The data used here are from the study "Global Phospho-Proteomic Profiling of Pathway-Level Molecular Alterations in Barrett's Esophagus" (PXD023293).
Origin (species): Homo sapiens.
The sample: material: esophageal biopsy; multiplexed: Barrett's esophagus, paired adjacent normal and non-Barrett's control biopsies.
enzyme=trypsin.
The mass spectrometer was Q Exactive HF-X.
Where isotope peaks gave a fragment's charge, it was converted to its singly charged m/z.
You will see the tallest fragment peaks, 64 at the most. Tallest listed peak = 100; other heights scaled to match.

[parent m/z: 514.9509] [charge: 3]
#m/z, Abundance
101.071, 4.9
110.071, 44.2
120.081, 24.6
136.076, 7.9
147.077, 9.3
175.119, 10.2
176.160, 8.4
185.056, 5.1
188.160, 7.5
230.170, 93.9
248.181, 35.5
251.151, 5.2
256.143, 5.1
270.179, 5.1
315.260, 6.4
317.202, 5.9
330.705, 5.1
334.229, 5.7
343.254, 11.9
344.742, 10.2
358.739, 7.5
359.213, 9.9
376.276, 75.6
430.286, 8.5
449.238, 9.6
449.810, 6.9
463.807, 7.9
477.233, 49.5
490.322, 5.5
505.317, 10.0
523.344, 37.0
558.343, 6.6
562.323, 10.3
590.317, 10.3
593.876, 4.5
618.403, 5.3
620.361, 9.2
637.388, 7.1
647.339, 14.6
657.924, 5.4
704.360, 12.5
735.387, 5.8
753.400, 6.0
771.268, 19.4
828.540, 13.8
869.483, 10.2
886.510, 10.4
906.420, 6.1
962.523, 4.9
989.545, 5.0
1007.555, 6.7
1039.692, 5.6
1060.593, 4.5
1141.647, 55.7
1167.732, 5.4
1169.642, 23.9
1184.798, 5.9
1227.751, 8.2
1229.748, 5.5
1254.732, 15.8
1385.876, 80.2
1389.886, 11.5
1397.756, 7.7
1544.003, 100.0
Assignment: [TMT6plex]-ISHYRPWINQ - 40%; anything else - 60%
Precursor neutral mass: 1541.831 Da
Ions assigned:
147.08	y1
343.25	b1
430.29	b2
886.51	b5
1169.64	b7
869.48	b5-17
315.26	a1
1141.65	a7
101.07	Imm-Q
110.07	Imm-H
136.08	Imm-Y
230.17	tag ion